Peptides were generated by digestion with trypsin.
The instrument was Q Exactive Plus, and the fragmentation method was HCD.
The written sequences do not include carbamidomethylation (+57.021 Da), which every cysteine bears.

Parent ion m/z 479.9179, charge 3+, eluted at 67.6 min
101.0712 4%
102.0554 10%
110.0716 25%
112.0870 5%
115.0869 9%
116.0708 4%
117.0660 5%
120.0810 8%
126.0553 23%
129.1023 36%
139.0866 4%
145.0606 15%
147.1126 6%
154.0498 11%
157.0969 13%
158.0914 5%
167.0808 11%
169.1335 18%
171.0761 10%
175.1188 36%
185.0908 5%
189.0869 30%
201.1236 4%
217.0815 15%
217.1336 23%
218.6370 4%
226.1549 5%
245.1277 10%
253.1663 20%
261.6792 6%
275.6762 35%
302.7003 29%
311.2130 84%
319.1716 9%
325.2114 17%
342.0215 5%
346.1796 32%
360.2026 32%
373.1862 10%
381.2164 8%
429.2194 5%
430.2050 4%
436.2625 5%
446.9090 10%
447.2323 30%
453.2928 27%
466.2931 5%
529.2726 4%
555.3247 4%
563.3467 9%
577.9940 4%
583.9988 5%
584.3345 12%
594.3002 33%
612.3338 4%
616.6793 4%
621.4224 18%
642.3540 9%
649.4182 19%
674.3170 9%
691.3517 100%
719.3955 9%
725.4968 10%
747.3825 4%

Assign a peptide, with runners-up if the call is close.
KRVS(+79.97)PVPFQSGR 99%

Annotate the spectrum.
y6: 691.3517
y1: 175.1188
b5-H3PO4^2: 275.6762
y5: 594.3002
y6^2: 346.1796
y4: 447.2323
b4-H3PO4: 453.2928
b6-H3PO4: 649.4182
b6-H3PO4^2: 325.2114
int PFQ: 373.1862
y3: 319.1716
a6: 719.3955
y6-NH3: 674.3170
imm(F): 120.0810
y4-H2O: 429.2194
imm(R-NH3): 112.0870
y1-NH3: 158.0914
y4-NH3: 430.2050
imm(Q): 101.0712
b6: 747.3825

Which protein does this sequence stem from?
Mitogen-activated protein kinase kinase kinase 1 (MAP3K1, Q13233), residues 272 to 283.

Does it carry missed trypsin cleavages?
n = 2; after K1 and R2.